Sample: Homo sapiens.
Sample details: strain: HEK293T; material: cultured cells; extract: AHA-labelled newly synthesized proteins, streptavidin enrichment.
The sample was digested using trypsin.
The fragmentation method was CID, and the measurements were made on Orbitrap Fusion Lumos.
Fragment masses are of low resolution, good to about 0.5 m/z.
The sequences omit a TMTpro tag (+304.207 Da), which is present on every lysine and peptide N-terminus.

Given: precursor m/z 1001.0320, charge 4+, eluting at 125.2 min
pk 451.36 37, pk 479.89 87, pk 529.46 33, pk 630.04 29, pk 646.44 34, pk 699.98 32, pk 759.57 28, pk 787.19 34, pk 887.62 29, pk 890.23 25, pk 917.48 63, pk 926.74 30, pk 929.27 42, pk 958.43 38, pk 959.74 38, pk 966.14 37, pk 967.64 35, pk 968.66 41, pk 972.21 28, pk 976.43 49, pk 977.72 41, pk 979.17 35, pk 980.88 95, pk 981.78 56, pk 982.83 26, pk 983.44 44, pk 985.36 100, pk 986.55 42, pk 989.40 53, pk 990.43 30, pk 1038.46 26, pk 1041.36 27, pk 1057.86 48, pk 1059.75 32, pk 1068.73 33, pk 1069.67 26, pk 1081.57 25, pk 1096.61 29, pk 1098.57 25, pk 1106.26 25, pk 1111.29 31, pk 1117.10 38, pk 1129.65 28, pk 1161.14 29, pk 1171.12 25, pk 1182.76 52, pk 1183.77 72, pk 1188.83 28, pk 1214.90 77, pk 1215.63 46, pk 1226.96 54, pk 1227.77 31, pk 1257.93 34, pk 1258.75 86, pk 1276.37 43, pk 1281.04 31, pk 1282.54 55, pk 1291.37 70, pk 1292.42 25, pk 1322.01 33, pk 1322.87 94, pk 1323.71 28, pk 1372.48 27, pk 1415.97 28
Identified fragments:
980.88,y21^2
1129.65,y24^2 +LAL
1322.87,y28^2
1372.48,y29^2 +V
1415.97,y30^2 +S
646.44,b4
759.57,b5 +L
887.62,b6 +Q
958.43,b7 +A
630.04,b10^2 +VNS
1171.12,b22^2
972.21,y21-18^2
1258.75,b10 or y27^2
Proposed sequence: AQAALQAVNSVQSGNLALAASAAAVDAGMAM(ox)AGQSPVLR
Confidence in the match: 0.25
Lower-ranked matches: AQAALQAVNSVQSGNLALAASAAAVDAGM(ox)AMAGQSPVLR - 0.15
The peaks do not settle the modification site.
Measured neutral mass: 4000.099 Da